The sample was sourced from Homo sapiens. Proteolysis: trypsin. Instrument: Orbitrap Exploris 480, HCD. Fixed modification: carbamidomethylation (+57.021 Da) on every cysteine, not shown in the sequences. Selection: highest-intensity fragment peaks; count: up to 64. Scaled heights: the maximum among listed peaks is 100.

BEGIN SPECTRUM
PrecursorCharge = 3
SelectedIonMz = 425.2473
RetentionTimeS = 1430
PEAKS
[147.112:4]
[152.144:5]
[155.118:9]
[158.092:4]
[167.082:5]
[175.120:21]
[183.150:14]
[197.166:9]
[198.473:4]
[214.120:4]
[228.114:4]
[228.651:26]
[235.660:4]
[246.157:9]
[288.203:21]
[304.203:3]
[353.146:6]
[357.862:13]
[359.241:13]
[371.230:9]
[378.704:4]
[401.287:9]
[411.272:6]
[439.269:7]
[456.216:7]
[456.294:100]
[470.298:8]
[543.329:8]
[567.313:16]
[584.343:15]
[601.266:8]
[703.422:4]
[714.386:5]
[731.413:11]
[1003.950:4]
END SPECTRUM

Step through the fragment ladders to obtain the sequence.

Precursor m/z 425.2473 at 3+ works out to 1272.720 Da neutral mass.

The y series is read from the C-terminus and starts from water plus a proton (19.018):
y1 175.120: +156.102 = R
y2 246.157: +71.037 = A
y3 359.241: +113.084 = L/I
y4 456.294: +97.053 = P
y5 543.329: +87.035 = S
Spacing between the final y ion and MH+: 730.40 = a gap, not read here

In the b series, reading runs from the N-terminus and begins at a proton (1.007):
b? 371.230: +370.223 = a gap, not read here
b? 470.298: +99.068 = V
b? 584.343: +114.045 = N
b? 731.413: +147.070 = F

Putting the steps together: {370.223}VNFSPLAR. This is not a full sequence. Leu and Ile weigh the same, so both are written L.

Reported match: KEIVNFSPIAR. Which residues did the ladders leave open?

370.223 Da is KEI, whose residues add up to 370.222.
Its calculated mass is 1272.719 Da, and the precursor gives 1272.720.

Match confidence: 0.99
Interpreted peaks:
mz,ion
175.120,y1
246.157,y2
359.241,y3
456.294,y4
228.651,y4^2
543.329,y5
371.230,b3
470.298,b4
584.343,b5
731.413,b6
158.092,y1-NH3
439.269,y4-NH3
567.313,b5-NH3
714.386,b6-NH3
214.120,VN internal